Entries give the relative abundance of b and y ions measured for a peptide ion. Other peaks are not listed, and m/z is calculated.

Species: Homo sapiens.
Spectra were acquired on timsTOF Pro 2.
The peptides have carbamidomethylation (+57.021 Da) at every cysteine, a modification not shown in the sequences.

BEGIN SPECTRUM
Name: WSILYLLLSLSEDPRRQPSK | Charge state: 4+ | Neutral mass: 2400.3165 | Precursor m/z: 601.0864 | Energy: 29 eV
mz | Height | annotation
434.759 | 100.0 | y7++
459.256 | 36.0 | y4
500.287 | 34.9 | b4
600.310 | 38.0 | y10++
615.357 | 25.6 | y5
656.852 | 31.0 | y11++
663.350 | 15.9 | b5
700.368 | 54.2 | y12++
756.910 | 48.4 | y13++
776.434 | 28.3 | b6
813.452 | 58.5 | y14++
868.511 | 25.6 | y7
869.994 | 33.7 | y15++
889.518 | 39.5 | b7
END SPECTRUM

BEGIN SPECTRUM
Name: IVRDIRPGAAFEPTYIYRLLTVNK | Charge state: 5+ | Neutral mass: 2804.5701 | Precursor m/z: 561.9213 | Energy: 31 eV
mz | Height | annotation
360.224 | 16.2 | y3
461.272 | 93.4 | y4
484.288 | 74.3 | b4
489.796 | 50.0 | b9++
503.806 | 66.9 | y8++
525.314 | 98.5 | b10++
560.348 | 80.9 | y9++
598.849 | 82.4 | b11++
641.880 | 48.5 | y10++
663.370 | 79.4 | b12++
692.403 | 94.1 | y11++
740.930 | 100.0 | y12++
762.420 | 61.0 | b14++
900.494 | 16.2 | b16++
907.547 | 61.8 | b8
1006.604 | 24.3 | y8
1282.752 | 57.4 | y10
END SPECTRUM

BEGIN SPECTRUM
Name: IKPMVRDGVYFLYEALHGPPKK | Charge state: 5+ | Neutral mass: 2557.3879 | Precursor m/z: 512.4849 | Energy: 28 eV
mz | Height | annotation
332.200 | 67.9 | y6++
424.261 | 86.5 | y8++
469.313 | 46.6 | y4
498.787 | 30.6 | b9++
526.335 | 56.5 | y5
570.314 | 70.0 | y10++
580.318 | 46.1 | b10++
626.856 | 60.1 | y11++
653.852 | 42.5 | b11++
663.394 | 43.5 | y6
700.390 | 100.0 | y12++
710.394 | 29.5 | b12++
776.478 | 54.9 | y7
847.515 | 21.8 | y8
897.497 | 30.6 | b8
976.557 | 47.1 | y9
996.566 | 36.8 | b9
1159.629 | 15.0 | b10
END SPECTRUM

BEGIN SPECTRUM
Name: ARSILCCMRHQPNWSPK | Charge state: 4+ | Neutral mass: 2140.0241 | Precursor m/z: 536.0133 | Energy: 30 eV
mz | Height | annotation
228.146 | 6.7 | b2
244.166 | 34.3 | y2
271.176 | 9.4 | b5++
315.178 | 20.4 | b3
331.198 | 10.8 | y3
351.192 | 10.8 | b6++
364.690 | 47.7 | y6++
428.262 | 73.5 | b4
428.719 | 7.4 | y7++
431.207 | 8.7 | b7++
496.727 | 6.9 | b8++
497.249 | 8.3 | y8++
517.277 | 33.8 | y4
541.346 | 63.1 | b5
574.778 | 10.8 | b9++
575.299 | 8.4 | y9++
631.320 | 37.0 | y5
640.819 | 17.7 | y10++
643.307 | 31.2 | b10++
701.376 | 26.9 | b6
707.337 | 100.0 | b11++
720.835 | 29.7 | y11++
728.373 | 70.3 | y6
755.863 | 10.5 | b12++
800.850 | 12.2 | y12++
812.885 | 14.0 | b13++
856.431 | 8.4 | y7
857.392 | 20.1 | y13++
861.407 | 12.8 | b7
905.924 | 6.7 | b14++
913.934 | 3.9 | y14++
949.440 | 2.6 | b15++
957.450 | 4.3 | y15++
992.447 | 10.8 | b8
993.490 | 8.7 | y8
1148.549 | 7.0 | b9
1149.591 | 3.3 | y9
1285.607 | 6.7 | b10
1440.662 | 2.6 | y11
END SPECTRUM

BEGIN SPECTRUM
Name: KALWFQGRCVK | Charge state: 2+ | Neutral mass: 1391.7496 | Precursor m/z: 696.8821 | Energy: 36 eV
mz | Height | annotation
313.223 | 76.2 | b3
406.212 | 72.2 | y3
499.303 | 100.0 | b4
562.313 | 50.0 | y4
619.334 | 64.3 | y5
646.371 | 72.2 | b5
747.393 | 85.7 | y6
774.430 | 50.0 | b6
894.461 | 22.2 | y7
1080.541 | 59.5 | y8
1147.583 | 57.1 | b9
1193.625 | 80.2 | y9
1264.662 | 51.6 | y10
END SPECTRUM

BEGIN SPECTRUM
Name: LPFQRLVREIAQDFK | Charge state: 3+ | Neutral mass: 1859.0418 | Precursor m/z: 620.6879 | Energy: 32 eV
mz | Height | annotation
294.181 | 54.2 | y2
409.208 | 4.4 | y3
486.271 | 3.2 | b4
505.817 | 4.9 | b8++
537.267 | 3.3 | y4
570.338 | 8.9 | b9++
608.304 | 5.4 | y5
609.846 | 3.9 | y10++
626.880 | 4.0 | b10++
642.372 | 3.8 | b5
662.398 | 5.4 | b11++
721.388 | 6.5 | y6
726.428 | 6.7 | b12++
755.456 | 3.1 | b6
783.941 | 100.0 | b13++
825.460 | 4.4 | y13++
850.430 | 0.4 | y7
854.525 | 2.2 | b7
857.475 | 2.7 | b14++
873.986 | 6.8 | y14++
1105.600 | 5.7 | y9
END SPECTRUM

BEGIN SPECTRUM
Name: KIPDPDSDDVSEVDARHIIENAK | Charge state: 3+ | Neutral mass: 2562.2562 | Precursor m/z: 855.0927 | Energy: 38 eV
mz | Height | annotation
242.186 | 84.3 | b2
454.266 | 71.7 | b4
526.304 | 94.3 | y9++
574.320 | 100.0 | y5
699.325 | 74.9 | b13++
792.357 | 69.8 | b15++
824.462 | 40.9 | y7
1051.601 | 6.3 | y9
1055.506 | 61.6 | y19++
1113.019 | 50.3 | y20++
1116.543 | 40.9 | b20++
1161.546 | 78.0 | y21++
1169.532 | 5.7 | b11
1173.564 | 32.1 | b21++
END SPECTRUM

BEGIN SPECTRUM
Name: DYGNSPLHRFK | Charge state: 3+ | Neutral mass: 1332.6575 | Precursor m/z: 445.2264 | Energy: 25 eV
mz | Height | annotation
279.098 | 7.9 | b2
294.174 | 10.6 | y4++
294.181 | 7.1 | y2
399.243 | 12.9 | y6++
442.759 | 23.1 | y7++
450.282 | 14.1 | y3
499.780 | 15.9 | y8++
528.291 | 100.0 | y9++
587.341 | 22.7 | y4
609.823 | 11.1 | y10++
700.425 | 25.6 | y5
797.478 | 18.6 | y6
884.510 | 6.6 | y7
1055.574 | 4.8 | y9
END SPECTRUM

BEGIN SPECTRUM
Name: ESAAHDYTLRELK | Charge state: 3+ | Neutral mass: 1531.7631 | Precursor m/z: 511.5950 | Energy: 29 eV
mz | Height | annotation
260.197 | 23.6 | y2
496.215 | 9.8 | b5
519.285 | 28.9 | y8++
545.341 | 20.1 | y4
572.773 | 28.3 | b10++
587.814 | 100.0 | y9++
611.242 | 14.1 | b6
623.333 | 53.1 | y10++
637.294 | 18.0 | b11++
658.425 | 9.6 | y5
658.852 | 23.4 | y11++
693.836 | 21.0 | b12++
702.367 | 47.7 | y12++
759.472 | 36.6 | y6
875.353 | 9.8 | b8
922.536 | 12.4 | y7
1037.563 | 12.6 | y8
1144.538 | 13.0 | b10
1174.621 | 13.1 | y9
END SPECTRUM

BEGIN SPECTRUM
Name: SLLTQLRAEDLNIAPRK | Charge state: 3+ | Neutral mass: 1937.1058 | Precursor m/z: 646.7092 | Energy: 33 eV
mz | Height | annotation
201.123 | 32.1 | b2
400.267 | 92.3 | y3
415.255 | 27.1 | b4
463.775 | 39.5 | y8++
471.304 | 46.8 | y4
564.306 | 36.5 | b10++
584.388 | 47.8 | y5
620.848 | 37.8 | b11++
641.865 | 83.9 | y11++
656.398 | 18.4 | b6
677.870 | 26.4 | b12++
698.407 | 29.1 | y12++
698.431 | 36.5 | y6
734.412 | 36.1 | b13++
762.436 | 53.5 | y13++
811.515 | 17.4 | y7
812.499 | 21.1 | b7
812.960 | 100.0 | y14++
818.457 | 62.2 | b15++
869.502 | 91.3 | y15++
896.507 | 27.4 | b16++
926.044 | 29.8 | y16++
926.542 | 15.4 | y8
1012.579 | 21.7 | b9
1055.584 | 30.4 | y9
1126.621 | 14.4 | y10
1127.605 | 10.4 | b10
1240.690 | 29.1 | b11
1354.733 | 8.4 | b12
END SPECTRUM

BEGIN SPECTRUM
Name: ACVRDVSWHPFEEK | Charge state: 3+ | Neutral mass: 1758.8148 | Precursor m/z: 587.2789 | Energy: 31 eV
mz | Height | annotation
232.075 | 23.8 | b2
331.143 | 33.0 | b3
393.693 | 34.6 | y6++
405.198 | 32.7 | y3
486.732 | 35.4 | y7++
487.729 | 23.3 | b8++
530.248 | 30.2 | y8++
552.266 | 41.3 | y4
556.259 | 23.5 | b9++
602.271 | 12.2 | b5
604.785 | 18.8 | b10++
649.319 | 100.0 | y5
678.319 | 42.4 | b11++
701.340 | 45.4 | b6
715.347 | 27.7 | y11++
742.841 | 48.8 | b12++
764.881 | 17.5 | y12++
786.378 | 20.5 | y6
788.372 | 27.7 | b7
807.362 | 33.5 | b13++
972.457 | 21.3 | y7
974.451 | 28.8 | b8
1059.489 | 19.4 | y8
1111.510 | 8.9 | b9
END SPECTRUM

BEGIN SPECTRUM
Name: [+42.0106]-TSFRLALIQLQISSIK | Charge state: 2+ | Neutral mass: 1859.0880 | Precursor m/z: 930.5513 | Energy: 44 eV
mz | Height | annotation
347.229 | 100.0 | y3
534.267 | 32.7 | b4
547.345 | 43.0 | y5
647.351 | 37.0 | b5
675.404 | 29.7 | y6
718.388 | 28.5 | b6
831.472 | 32.1 | b7
916.546 | 50.9 | y8
944.556 | 56.3 | b8
1029.630 | 45.5 | y9
1072.615 | 30.9 | b9
1142.714 | 47.3 | y10
1213.751 | 18.2 | y11
1313.758 | 35.8 | b11
1426.842 | 27.3 | b12
END SPECTRUM